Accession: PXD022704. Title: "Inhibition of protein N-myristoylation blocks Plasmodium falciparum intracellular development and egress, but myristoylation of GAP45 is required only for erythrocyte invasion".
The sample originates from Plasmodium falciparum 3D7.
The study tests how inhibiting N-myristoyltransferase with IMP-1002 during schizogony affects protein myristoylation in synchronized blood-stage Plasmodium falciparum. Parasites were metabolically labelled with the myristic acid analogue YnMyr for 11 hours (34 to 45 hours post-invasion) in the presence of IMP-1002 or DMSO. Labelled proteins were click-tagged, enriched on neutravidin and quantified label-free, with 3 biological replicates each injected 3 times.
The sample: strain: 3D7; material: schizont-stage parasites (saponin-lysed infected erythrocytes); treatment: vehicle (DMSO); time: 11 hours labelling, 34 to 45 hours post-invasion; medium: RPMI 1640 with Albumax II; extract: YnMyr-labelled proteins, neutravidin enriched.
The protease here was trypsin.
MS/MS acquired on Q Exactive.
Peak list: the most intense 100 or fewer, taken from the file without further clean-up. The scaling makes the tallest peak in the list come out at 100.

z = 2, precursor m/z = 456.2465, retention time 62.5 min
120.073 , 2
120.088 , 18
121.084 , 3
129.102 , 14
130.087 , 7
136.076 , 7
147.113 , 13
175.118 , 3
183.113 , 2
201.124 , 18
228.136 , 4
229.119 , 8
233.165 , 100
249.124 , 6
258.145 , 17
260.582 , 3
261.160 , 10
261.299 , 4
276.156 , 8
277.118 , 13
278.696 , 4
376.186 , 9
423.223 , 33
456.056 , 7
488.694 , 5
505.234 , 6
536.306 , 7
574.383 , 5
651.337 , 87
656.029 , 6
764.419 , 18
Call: FIDIFEK
Conf.: very strong
PTMs: none; Precursor mass error: -1.7 ppm; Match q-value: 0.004; Precursor neutral mass: 910.478 Da; Order not shown by the fragments: none
Peak annotations:
y1-H2O 129.102
y1-NH3 130.087
y1 147.113
int. ID-CO 201.124
int. ID 229.119
a2 233.165
int. FE-CO 249.124
y2-H2O 258.145
b2 261.160
y2 276.156
int. FE 277.118
b3 376.186
y3 423.223
y4 536.306
y5 651.337
y6 764.419